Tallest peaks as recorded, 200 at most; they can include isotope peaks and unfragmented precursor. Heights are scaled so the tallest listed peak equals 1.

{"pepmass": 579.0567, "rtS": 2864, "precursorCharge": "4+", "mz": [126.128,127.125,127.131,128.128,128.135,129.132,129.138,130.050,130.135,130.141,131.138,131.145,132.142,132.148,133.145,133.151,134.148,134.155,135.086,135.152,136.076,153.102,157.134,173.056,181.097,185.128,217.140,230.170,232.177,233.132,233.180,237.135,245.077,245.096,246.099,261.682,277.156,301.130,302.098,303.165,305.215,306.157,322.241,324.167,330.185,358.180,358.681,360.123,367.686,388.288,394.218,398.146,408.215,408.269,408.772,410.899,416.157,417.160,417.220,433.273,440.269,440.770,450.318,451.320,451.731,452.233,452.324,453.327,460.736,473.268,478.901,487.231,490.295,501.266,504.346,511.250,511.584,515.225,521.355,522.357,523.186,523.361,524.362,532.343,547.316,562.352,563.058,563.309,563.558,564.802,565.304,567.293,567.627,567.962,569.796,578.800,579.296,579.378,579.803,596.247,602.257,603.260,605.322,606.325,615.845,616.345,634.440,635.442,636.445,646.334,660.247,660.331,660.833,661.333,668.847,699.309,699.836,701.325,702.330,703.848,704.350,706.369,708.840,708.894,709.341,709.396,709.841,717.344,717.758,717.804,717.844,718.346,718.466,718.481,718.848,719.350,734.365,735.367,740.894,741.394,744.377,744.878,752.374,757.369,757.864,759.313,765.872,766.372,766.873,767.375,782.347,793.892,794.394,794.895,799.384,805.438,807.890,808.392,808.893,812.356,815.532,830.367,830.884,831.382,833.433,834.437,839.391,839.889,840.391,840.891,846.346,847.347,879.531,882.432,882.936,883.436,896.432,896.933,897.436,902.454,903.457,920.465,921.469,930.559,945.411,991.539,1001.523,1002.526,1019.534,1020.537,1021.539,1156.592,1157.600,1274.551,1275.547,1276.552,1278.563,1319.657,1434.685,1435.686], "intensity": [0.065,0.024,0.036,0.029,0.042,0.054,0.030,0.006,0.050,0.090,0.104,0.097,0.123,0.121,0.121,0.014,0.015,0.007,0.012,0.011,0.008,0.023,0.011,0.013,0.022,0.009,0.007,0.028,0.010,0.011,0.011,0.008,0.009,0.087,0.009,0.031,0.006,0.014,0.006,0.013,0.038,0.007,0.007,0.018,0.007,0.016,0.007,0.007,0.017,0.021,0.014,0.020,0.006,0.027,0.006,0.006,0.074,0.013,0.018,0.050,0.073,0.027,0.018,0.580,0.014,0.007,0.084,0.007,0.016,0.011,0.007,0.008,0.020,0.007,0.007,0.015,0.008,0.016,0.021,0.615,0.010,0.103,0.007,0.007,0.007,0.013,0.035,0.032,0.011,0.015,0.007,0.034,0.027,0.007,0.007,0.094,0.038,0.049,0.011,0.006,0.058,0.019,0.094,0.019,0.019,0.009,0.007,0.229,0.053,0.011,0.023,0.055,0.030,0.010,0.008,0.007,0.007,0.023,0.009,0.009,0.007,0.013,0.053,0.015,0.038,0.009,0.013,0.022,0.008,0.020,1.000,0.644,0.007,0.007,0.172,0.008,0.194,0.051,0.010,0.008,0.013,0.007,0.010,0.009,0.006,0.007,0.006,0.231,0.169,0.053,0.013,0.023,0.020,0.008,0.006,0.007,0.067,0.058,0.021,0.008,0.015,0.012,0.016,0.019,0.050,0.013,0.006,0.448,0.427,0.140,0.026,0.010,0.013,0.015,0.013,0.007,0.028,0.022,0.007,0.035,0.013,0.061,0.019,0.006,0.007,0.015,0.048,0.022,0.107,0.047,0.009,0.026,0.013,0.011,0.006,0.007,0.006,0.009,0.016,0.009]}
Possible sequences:
1. (tmtpro)-QGDEVSVHYDPM(ox)IAK(tmtpro) - 0.99
Mods: a TMTpro tag on the N-terminus, oxidation on M12 and a TMTpro tag on K15
Error: +0.4 ppm
From protein: Methylcrotonoyl-CoA carboxylase subunit alpha, mitochondrial (Mccc1, Q99MR8)
Location: 418-432
Protein's organism: Mus musculus
Matched peaks:
717.844	b10++
718.346	b10++ 13C
522.357	y2+
451.320	y1+
839.889	b12++
840.391	b12++ 13C
766.372	b11++
635.442	y3+
734.365	b4+
718.848	b10++ 13C2
766.873	b11++ 13C
840.891	b12++ 13C2
132.142	tag reporter
132.148	tag reporter
133.145	tag reporter
1019.534	b7+
131.138	tag reporter
523.361	y2+ 13C
131.145	tag reporter
605.322	b3+
130.141	tag reporter
245.096	int(PM(ox))
452.324	y1+ 13C
416.157	int(HYD)
440.269	y5++
126.128	tag reporter
920.465	b6+
660.331	b9++
129.132	tag reporter
708.840	b10-H2O++
767.375	b11++ 13C2
636.445	y3+ 13C
735.367	b4+ 13C
130.135	tag reporter
833.433	b5+
433.273	b1+
1001.523	b7-H2O+
1020.537	b7+ 13C
128.135	tag reporter
305.215	tag ion
709.341	b10-H2O++ 13C
127.131	tag reporter
902.454	b6-H2O+
563.058	parent-CH4SO++++
563.309	parent-CH4SO++++ 13C
261.682	y2++
660.833	b9++ 13C
129.138	tag reporter
128.128	tag reporter
896.432	b13++
440.770	y5++ 13C
408.269	y5-CH4SO++
1156.592	b8+
127.125	tag reporter
896.933	b13++ 13C
717.344	b4-NH3+
1002.526	b7-H2O+ 13C
490.295	b2+
606.325	b3+ 13C
831.382	b12-NH3++
921.469	b6+ 13C
324.167	int(SVH)
1434.685	b10+
358.180	int(PM(ox)I)
515.225	int(VHYD)
830.884	b12-H2O++
815.532	y5-CH4SO+
991.539	a7+
708.894	y10-CH4SO++
134.148	tag reporter
301.130	int(HY)
133.151	tag reporter
1157.600	b8+ 13C
834.437	b5+ 13C
903.457	b6-H2O+ 13C
417.160	int(HYD) 13C
879.531	y5+
706.369	a4+
709.841	b10-H2O++ 13C2
173.056	int(GD)
473.268	b2-NH3+
157.134	int(IA-CO)
563.558	parent-CH4SO++++ 13C2
135.152	tag reporter
740.894	y10++
661.333	b9++ 13C2
523.186	int(YDPM(ox))
245.077	int(DE)
1319.657	b9+
1021.539	b7+ 13C2
246.099	int(PM(ox)) 13C
185.128	int(IA)
709.396	y10-CH4SO++ 13C
757.369	b11-H2O++
1435.686	b10+ 13C
487.231	int(SVHY)
741.394	y10++ 13C
719.350	b10++ 13C3
136.076	immonium Y
237.135	int(VH)
718.481	y4-CH4SO+
897.436	b13++ 13C2
306.157	int(SVH-H2O)
524.362	y2+ 13C2
134.155	tag reporter
360.123	int(DPM(ox))
453.327	y1+ 13C2
504.346	y2-H2O+
805.438	a5+
569.796	b8-H2O++
408.772	y5-CH4SO++ 13C
930.559	y6-CH4SO+
302.098	int(GDE)

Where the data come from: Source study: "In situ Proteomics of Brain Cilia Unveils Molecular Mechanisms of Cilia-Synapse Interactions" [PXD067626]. Sample origin: Mus musculus. The sample was digested using trypsin. The spectra were recorded with HCD fragmentation.